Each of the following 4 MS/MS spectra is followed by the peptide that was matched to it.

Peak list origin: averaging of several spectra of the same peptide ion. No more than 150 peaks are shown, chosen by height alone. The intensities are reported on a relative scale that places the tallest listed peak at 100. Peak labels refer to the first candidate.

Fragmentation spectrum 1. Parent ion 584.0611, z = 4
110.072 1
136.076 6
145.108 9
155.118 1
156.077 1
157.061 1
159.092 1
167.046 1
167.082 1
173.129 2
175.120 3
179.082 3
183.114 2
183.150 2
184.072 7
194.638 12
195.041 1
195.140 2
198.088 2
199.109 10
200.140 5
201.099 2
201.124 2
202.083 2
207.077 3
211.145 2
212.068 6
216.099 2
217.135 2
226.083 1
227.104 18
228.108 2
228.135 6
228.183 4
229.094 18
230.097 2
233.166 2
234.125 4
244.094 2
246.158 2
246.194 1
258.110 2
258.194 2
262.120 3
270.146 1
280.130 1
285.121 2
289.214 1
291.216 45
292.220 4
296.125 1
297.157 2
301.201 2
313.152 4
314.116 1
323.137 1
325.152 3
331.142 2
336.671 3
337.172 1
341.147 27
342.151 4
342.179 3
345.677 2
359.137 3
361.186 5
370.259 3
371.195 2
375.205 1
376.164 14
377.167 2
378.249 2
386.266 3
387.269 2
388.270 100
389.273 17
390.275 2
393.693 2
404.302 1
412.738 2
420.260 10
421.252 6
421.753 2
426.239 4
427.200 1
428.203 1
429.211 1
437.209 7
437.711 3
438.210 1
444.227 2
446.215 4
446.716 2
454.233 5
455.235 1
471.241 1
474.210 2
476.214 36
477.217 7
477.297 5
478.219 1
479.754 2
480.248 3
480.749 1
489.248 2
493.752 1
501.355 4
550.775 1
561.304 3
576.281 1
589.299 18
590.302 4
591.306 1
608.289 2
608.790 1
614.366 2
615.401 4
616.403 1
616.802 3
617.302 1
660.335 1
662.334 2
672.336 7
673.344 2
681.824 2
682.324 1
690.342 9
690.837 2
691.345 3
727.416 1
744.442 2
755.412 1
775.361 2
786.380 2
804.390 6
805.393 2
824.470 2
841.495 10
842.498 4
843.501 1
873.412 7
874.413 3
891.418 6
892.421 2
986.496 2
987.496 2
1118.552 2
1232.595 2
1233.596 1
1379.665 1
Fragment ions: whole tag = 145.108, int SI-CO = 173.129, int SI-H2O = 183.114, int IP-CO = 183.150, int NS-H2O = 184.072, y2++ = 194.638, y2++ isotope = 195.140, int TN-H2O = 198.088, int PE-CO = 199.109, int IN-CO = 200.140, int NN-CO = 201.099, int SI = 201.124, int NS = 202.083, int IP = 211.145, int TN = 216.099, int EN-H2O = 226.083, int PE = 227.104, int PE isotope = 228.108, int IN = 228.135, int NN = 229.094, int NN isotope = 230.097, int NF-CO = 234.125, int EN = 244.094, b1 = 246.158, int NF = 262.120, y1 = 291.216, y1 isotope = 292.220, int PEN-H2O = 323.137, int PEN = 341.147, int PEN isotope = 342.151, int INN = 342.179, b2 = 361.186, y2-H2O = 370.259, int NFI = 375.205, int NNF = 376.164, int NNF isotope = 377.167, y2 = 388.270, y2 isotope = 389.273, y2 2nd isotope = 390.275, y6-NH3++ = 412.738, y6++ = 421.252, y6++ isotope = 421.753, int NSIN = 429.211, int IPEN = 454.233, int IPEN isotope = 455.235, b3 = 476.214, b3 isotope = 477.217, b3 2nd isotope = 478.219, int INNF = 489.248, y3 = 501.355, a4 = 561.304, b4 = 589.299, b4 isotope = 590.302, b4 2nd isotope = 591.306, y4 = 615.401, y4 isotope = 616.403, b5-H2O = 672.336, b5-H2O isotope = 673.344, b5 = 690.342, b5 isotope = 691.345, y5-NH3 = 727.416, y5 = 744.442, b6-H2O = 786.380, b6 = 804.390, b6 isotope = 805.393, y6-NH3 = 824.470, y6 = 841.495, y6 isotope = 842.498, y6 2nd isotope = 843.501, b7-H2O = 873.412, b7-H2O isotope = 874.413, b7 = 891.418, b7 isotope = 892.421, b8-H2O = 986.496, b8-H2O isotope = 987.496, b9 = 1118.552, b10 = 1232.595, b10 isotope = 1233.596, b11 = 1379.665
Candidates, best first:
- (itraq4)-TDDITNSINNFIPENLPK(itraq4): very strong
Bond coverage: 16 of 17

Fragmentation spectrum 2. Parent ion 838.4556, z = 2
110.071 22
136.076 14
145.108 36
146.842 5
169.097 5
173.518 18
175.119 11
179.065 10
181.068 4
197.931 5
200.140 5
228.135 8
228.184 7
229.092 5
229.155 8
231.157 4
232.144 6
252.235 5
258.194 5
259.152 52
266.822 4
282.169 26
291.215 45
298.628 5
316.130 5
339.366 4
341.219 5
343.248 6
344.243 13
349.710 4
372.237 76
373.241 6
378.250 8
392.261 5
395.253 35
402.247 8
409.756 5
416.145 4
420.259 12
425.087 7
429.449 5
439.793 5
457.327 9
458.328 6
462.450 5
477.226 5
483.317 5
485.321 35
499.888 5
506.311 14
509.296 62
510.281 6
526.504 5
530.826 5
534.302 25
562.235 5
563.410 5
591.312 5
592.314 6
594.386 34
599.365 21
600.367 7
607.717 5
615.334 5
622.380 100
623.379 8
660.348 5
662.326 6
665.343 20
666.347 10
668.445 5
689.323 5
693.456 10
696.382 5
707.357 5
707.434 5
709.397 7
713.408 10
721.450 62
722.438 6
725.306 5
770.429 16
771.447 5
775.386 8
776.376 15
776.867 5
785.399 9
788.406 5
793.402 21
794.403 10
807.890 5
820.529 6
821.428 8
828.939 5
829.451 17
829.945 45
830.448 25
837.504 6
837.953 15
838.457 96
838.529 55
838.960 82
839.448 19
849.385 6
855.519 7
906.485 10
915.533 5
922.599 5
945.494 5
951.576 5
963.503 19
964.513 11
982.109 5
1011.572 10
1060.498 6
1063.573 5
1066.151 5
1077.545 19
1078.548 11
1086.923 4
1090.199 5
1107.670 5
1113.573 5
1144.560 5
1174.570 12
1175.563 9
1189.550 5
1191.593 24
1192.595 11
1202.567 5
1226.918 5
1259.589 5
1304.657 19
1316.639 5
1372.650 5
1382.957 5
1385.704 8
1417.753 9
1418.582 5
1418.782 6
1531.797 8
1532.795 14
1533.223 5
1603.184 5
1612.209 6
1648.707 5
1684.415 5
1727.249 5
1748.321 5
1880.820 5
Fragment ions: whole tag = 145.108, int IN-CO = 200.140, int IN = 228.135, int NN = 229.092, a1 = 231.157, b1 = 259.152, y1 = 291.215, int LIN = 341.219, a2 = 344.243, b2 = 372.237, b2 isotope = 373.241, y2-H2O = 402.247, y2 = 420.259, a3 = 457.327, a3 isotope = 458.328, b3 = 485.321, y3 = 534.302, b4 = 599.365, b4 isotope = 600.367, y4 = 665.343, y4 isotope = 666.347, b5-NH3 = 696.382, b5 = 713.408, b6 = 770.429, y5-H2O = 775.386, y5-NH3 = 776.376, y5 = 793.402, y5 isotope = 794.403, parent-H2O++ = 829.451, parent-NH3++ = 829.945, parent-NH3++ isotope = 830.448, parent++ = 838.457, parent++ isotope = 838.960, parent++ 2nd isotope = 839.448, y6 = 906.485, y7-H2O = 945.494, y7 = 963.503, y7 isotope = 964.513, b8 = 1011.572, y8 = 1077.545, y8 isotope = 1078.548, y9-NH3 = 1174.570, y9-NH3 isotope = 1175.563, y9 = 1191.593, y9 isotope = 1192.595, b11 = 1385.704, y11 = 1417.753
Candidates, best first:
- (itraq4)-NLINNGLQMNEK(itraq4): very strong
Bond coverage: 11 of 11

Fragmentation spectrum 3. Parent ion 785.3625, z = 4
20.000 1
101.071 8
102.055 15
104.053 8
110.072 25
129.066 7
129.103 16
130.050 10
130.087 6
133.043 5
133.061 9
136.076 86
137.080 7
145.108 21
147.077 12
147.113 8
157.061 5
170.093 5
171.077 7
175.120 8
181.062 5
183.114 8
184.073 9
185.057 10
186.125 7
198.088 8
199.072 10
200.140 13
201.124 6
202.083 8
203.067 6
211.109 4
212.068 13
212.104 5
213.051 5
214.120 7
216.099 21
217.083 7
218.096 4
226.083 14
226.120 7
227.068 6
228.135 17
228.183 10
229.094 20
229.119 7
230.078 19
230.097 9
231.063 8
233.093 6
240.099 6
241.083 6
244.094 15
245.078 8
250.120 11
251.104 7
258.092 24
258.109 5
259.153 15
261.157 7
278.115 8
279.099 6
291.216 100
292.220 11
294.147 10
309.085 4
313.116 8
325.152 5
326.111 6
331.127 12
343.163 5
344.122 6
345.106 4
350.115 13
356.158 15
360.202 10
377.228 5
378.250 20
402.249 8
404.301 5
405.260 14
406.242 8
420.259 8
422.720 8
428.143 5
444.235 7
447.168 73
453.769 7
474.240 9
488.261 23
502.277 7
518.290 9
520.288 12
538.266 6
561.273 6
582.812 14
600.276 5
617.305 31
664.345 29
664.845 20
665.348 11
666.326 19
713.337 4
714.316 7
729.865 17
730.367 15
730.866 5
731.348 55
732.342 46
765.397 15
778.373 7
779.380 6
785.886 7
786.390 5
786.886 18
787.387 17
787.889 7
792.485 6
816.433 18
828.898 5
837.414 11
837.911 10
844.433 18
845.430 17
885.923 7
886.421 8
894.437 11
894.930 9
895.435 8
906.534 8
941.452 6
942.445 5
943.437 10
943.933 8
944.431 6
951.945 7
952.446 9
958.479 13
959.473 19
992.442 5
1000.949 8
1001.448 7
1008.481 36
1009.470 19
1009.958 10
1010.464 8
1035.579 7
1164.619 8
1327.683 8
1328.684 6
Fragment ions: Imm-Q = 101.071, Imm-E = 102.055, Imm-M = 104.053, Imm-Y = 136.076, Imm-Y isotope = 137.080, whole tag = 145.108, int NT-H2O = 198.088, int NL-CO = 200.140, int DN-CO = 202.083, int DD-CO = 203.067, int NT = 216.099, int EN-H2O = 226.083, int NL = 228.135, int DN = 230.078, int DD = 231.063, int QE-H2O = 240.099, int EN = 244.094, int NY-CO = 250.120, int YD-CO = 251.104, int QE = 258.109, b1 = 259.153, int NY = 278.115, int YD = 279.099, y1 = 291.216, y1 isotope = 292.220, int DNT-H2O = 313.116, int DNT = 331.127, int DDN = 345.106, b2 = 360.202, y2 = 406.242, y5++ = 453.769, b3 = 488.261, y3-H2O = 502.277, y6++ = 518.290, y3 = 520.288, y7++ = 582.812, b4-NH3 = 600.276, b4 = 617.305, y8++ = 664.345, y8++ isotope = 664.845, y8++ 2nd isotope = 665.348, b5-H2O = 713.337, b5-NH3 = 714.316, y9++ = 729.865, y9++ isotope = 730.367, y9++ 2nd isotope = 730.866, b5 = 731.348, b5 isotope = 732.342, y10-NH3++ = 778.373, y4 = 792.485, a6 = 816.433, y11-NH3++ = 828.898, y11++ = 837.414, y11++ isotope = 837.911, b6 = 844.433, b6 isotope = 845.430, y12-NH3++ = 885.923, y12-NH3++ isotope = 886.421, y12++ = 894.437, y12++ isotope = 894.930, y12++ 2nd isotope = 895.435, y5 = 906.534, b7-NH3 = 941.452, b7-NH3 isotope = 942.445, y13-NH3++ = 943.437, y13-NH3++ isotope = 943.933, y13-NH3++ 2nd isotope = 944.431, y13++ = 951.945, y13++ isotope = 952.446, b7 = 958.479, y14-NH3++ = 1000.949, y14-NH3++ isotope = 1001.448, y14++ = 1009.470, y14++ isotope = 1009.958, y14++ 2nd isotope = 1010.464, y6 = 1035.579, y7 = 1164.619, y8 = 1327.683, y8 isotope = 1328.684
Candidates, best first:
- (itraq4)-NTQENLNYDDNTNMYEENK(itraq4)NDK(itraq4): very strong
Bond coverage: 20 of 21

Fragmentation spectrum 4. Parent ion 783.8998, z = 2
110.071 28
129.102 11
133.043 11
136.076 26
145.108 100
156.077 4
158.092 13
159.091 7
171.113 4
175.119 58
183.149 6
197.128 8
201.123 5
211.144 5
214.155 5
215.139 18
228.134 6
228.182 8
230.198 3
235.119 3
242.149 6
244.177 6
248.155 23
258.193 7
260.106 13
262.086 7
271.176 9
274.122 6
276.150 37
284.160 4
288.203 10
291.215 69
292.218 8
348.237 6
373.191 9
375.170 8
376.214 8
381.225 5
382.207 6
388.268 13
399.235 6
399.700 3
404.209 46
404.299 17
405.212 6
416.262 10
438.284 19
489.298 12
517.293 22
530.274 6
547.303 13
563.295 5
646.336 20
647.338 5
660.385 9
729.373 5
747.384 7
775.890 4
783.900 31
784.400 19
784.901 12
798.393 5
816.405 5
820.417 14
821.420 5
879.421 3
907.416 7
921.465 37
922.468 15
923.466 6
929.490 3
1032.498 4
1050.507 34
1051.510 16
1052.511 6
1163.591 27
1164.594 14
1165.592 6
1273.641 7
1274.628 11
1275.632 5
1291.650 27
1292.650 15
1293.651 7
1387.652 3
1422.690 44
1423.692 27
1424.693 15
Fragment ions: Imm-C(cam) = 133.043, whole tag = 145.108, y1-NH3 = 158.092, y1 = 175.119, int QL-CO = 214.155, int QL = 242.149, a1 = 248.155, int MQ = 260.106, int TC(cam) = 262.086, y2-NH3 = 271.176, int C(cam)I = 274.122, b1 = 276.150, y2 = 288.203, int IMQ = 373.191, int TC(cam)I = 375.170, a2 = 376.214, y3-NH3 = 399.235, b2 = 404.209, b2 isotope = 405.212, y3 = 416.262, a3 = 489.298, b3 = 517.293, y4-NH3 = 530.274, y4 = 547.303, b4 = 646.336, b4 isotope = 647.338, y5 = 660.385, b5-H2O = 729.373, b5 = 747.384, parent++ = 783.900, parent++ isotope = 784.400, parent++ 2nd isotope = 784.901, y6 = 820.417, y6 isotope = 821.420, a6 = 879.421, b6 = 907.416, y7 = 921.465, y7 isotope = 922.468, y7 2nd isotope = 923.466, y8-H2O = 1032.498, y8 = 1050.507, y8 isotope = 1051.510, y8 2nd isotope = 1052.511, y9 = 1163.591, y9 isotope = 1164.594, y9 2nd isotope = 1165.592, y10-H2O = 1273.641, y10-NH3 = 1274.628, y10-NH3 isotope = 1275.632, y10 = 1291.650, y10 isotope = 1292.650, y10 2nd isotope = 1293.651
Candidates, best first:
- (itraq4)-MQLETC(cam)IMQLR: very strong
Bond coverage: 10 of 10

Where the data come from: The biological material was derived from Plasmodium falciparum. Fragmentation | HCD.